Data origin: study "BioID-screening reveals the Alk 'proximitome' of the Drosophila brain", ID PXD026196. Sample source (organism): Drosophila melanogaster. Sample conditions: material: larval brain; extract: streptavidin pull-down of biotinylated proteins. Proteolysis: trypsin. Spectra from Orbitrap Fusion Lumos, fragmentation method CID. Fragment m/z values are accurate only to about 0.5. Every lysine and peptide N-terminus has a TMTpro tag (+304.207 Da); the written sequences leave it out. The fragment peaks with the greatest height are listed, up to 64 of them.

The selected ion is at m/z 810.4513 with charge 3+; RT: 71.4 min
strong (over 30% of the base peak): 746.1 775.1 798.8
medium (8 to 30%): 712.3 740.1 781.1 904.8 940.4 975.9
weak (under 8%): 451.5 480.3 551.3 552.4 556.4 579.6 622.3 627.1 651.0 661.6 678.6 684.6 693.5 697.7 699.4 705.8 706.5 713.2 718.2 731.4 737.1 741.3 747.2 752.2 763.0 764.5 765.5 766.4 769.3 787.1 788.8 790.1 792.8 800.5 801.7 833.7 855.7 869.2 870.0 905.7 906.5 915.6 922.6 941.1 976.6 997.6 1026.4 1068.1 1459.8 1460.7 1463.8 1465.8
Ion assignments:
y7 622.3
b8^2 712.3
b12^2 869.2
b13^2 904.8
b14^2 940.4
b15^2 975.9
b16^2 1026.4
Ranked matches:
- LKEEAAATTAAAAAATTTSA: high
PTMs: only the fixed ones; Monoisotopic mass: 2428.3306 Da; Matched intensity: 16%; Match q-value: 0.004